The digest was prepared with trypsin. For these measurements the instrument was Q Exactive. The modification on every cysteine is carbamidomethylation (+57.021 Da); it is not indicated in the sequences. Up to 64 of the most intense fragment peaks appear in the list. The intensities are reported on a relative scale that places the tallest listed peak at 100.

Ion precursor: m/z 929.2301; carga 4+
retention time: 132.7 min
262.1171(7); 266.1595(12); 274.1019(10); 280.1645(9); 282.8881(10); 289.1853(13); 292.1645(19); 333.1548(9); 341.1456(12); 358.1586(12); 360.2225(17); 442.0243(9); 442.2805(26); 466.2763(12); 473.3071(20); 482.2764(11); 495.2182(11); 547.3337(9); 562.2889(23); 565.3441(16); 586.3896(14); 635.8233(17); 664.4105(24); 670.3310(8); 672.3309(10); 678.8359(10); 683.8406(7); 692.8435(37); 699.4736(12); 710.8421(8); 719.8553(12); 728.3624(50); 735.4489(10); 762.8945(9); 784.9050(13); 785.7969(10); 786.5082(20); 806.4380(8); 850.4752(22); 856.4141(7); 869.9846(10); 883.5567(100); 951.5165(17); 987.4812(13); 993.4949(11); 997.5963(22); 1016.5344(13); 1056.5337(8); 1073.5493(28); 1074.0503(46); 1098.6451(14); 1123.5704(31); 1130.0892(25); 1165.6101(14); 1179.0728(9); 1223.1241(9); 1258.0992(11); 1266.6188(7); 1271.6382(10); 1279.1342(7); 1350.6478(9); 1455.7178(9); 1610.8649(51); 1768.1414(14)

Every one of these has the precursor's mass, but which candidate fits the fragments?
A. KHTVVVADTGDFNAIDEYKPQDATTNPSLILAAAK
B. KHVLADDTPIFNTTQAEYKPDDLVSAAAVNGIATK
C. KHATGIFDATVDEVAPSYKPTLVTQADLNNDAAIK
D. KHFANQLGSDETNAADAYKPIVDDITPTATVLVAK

Final answer: A, KHTVVVADTGDFNAIDEYKPQDATTNPSLILAAAK.

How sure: 99%
Peaks accounted for:
- FN internal, 262.1171
- b2+, 266.1595
- DTG internal, 274.1019
- y3+, 289.1853
- YK internal, 292.1645
- FNA internal, 333.1548
- PQD internal, 341.1456
- IDE internal, 358.1586
- y4+, 360.2225
- y9++, 442.2805
- b4+, 466.2763
- y5+, 473.3071
- b5-H2O+, 547.3337
- b11++, 562.2889
- b5+, 565.3441
- y6+, 586.3896
- b12++, 635.8233
- b6+, 664.4105
- b13-H2O++, 683.8406
- b13++, 692.8435
- y7+, 699.4736
- b14-NH3++, 719.8553
- b14++, 728.3624
- b7+, 735.4489
- b15++, 784.9050
- y8+, 786.5082
- b8+, 850.4752
- y17++, 869.9846
- y9+, 883.5567
- b9+, 951.5165
- y10+, 997.5963
- y20++, 1073.5493
- y20++ M+1, 1074.0503
- y11+, 1098.6451
- b11+, 1123.5704
- y21++, 1130.0892
- y22++, 1165.6101
- b23++, 1258.0992
- b25-NH3++, 1350.6478
- b14+, 1455.7178
- y16+, 1610.8649